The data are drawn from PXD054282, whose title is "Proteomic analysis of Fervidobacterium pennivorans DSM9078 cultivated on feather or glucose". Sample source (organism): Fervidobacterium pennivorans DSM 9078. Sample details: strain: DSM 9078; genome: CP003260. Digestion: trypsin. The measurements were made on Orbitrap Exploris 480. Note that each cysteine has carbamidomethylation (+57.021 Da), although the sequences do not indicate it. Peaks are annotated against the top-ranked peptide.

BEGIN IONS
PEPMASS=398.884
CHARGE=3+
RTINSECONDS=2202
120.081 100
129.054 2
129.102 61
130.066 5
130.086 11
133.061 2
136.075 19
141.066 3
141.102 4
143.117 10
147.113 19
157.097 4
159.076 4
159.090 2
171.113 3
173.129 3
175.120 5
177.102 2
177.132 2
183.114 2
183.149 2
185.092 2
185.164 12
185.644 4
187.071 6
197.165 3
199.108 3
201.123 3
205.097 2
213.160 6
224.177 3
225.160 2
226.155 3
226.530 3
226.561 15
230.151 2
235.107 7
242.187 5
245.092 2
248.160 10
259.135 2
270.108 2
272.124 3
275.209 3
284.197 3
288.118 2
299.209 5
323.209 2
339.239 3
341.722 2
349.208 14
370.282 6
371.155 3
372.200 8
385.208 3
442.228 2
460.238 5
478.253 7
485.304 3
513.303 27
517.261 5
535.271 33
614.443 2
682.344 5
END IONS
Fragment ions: 120.081 = imm(F) | 129.102 = y1-H2O | 130.086 = y1-NH3 | 141.102 = b3-H2O++ | 143.117 = int LG-CO | 147.113 = y1 | 157.097 = int GV | 159.076 = int GE-CO | 171.113 = int LG | 177.102 = int FG-CO | 187.071 = int GE | 205.097 = int FG | 224.177 = b2-H2O | 225.160 = b2-NH3 | 230.151 = y2-H2O | 242.187 = b2 | 248.160 = y2 | 259.135 = y5-H2O++ | 270.108 = int GET-H2O | 272.124 = int GVD | 288.118 = int GET | 299.209 = b3 | 349.208 = y3 | 385.208 = int LGVD | 460.238 = y4-H2O | 478.253 = y4 | 513.303 = b5 | 517.261 = y5-H2O | 535.271 = y5 | 682.344 = y6
Putative peptide: KLGVDFGETTK
Est. probability: 99%
Modifications: none
Molecular formula: C53H87N13O18
Monoisotopic mass: 1193.6292 Da
Cleavages seen: 8 of 10
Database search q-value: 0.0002